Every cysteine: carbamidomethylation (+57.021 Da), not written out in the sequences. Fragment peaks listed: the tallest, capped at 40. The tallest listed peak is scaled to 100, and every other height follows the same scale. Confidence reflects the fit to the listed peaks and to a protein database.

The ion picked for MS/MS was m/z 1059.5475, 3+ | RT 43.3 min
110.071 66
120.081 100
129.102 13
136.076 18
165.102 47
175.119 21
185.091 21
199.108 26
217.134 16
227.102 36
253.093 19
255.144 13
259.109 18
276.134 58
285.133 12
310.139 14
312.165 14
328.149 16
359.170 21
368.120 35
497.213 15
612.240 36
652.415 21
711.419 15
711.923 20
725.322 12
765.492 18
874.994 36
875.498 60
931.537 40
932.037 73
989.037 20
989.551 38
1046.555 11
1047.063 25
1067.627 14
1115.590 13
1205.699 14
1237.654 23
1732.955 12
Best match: FQTTPEPFHDDIPTESIHYRLPILGPR
Conf.: fairly high, 90%
Not ruled out: nothing close
PTMs: none
Formula: C146H218N38O42
Monoisotopic mass: 3175.6091 Da
Error: +3.6 ppm
Bond coverage: 10 of 26
Residues whose order the peaks leave open: F1-Q2, T3-H9, P13-E15, S16-R20, P22-L24, G25-P26
Labelled peaks:
  175.119 y1 +R
  165.102 y3²⁺ +GP
  652.415 y6 +PIL
  765.492 y7 +L
  711.419 y12²⁺
  874.994 y15²⁺ +PTE
  931.537 y16²⁺ +I
  989.037 y17²⁺ +D
  1046.555 y18²⁺ +D
  276.134 b2 +FQ
  255.144 y2-NH3
  312.165 y3-NH3
  1067.627 y9-NH3
  259.109 b2-NH3
  359.170 b3-H2O
  199.108 internal TP
  227.102 internal PE
  253.093 internal HD
  285.133 internal FH
  310.139 internal TPE-H2O
  328.149 internal TPE
  368.120 internal HDD
  497.213 internal PFHD
  612.240 internal PFHDD
  725.322 internal PFHDDI
  110.071 H immonium
  120.081 F immonium
  136.076 Y immonium
  711.923 y12²⁺+i
  875.498 y15²⁺+i
  932.037 y16²⁺+i
  1047.063 y18²⁺+i

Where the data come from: The sample: run type: standard. Fragmentation | HCD. The peptides are synthetic standards.